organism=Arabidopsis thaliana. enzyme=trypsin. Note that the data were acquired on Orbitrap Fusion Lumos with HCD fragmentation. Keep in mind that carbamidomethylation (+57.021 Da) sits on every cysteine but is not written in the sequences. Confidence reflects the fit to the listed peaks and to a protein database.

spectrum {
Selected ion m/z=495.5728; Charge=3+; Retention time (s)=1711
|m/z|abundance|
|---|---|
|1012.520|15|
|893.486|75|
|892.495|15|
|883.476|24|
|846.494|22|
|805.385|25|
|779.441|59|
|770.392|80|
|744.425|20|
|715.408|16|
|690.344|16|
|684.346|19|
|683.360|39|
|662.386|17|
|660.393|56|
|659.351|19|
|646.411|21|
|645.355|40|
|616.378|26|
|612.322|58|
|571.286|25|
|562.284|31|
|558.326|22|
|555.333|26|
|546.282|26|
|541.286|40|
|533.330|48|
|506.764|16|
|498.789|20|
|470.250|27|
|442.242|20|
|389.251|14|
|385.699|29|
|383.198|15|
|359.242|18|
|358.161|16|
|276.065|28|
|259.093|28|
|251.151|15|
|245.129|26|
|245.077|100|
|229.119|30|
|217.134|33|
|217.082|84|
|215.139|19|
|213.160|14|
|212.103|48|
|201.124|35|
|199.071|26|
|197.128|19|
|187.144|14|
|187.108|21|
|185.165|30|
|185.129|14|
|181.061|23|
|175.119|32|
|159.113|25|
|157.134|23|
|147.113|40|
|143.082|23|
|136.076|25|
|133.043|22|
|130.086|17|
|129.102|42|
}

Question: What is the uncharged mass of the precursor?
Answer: Take the m/z, subtract 1.00728, multiply what remains by 3, and you get 1483.697 Da.

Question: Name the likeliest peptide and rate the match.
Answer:
* DEVEELSAAASHAR	0.99

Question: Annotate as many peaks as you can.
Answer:
mz,ion
175.119,y1
217.082,a2
245.077,b2
358.161,EVE internal
385.699,y8²⁺
442.242,y9²⁺
470.250,y4
506.764,y10²⁺
541.286,y5
562.284,y11-H2O²⁺
571.286,y11²⁺
612.322,y6
683.360,y7
770.392,y8
883.476,y9
1012.520,y10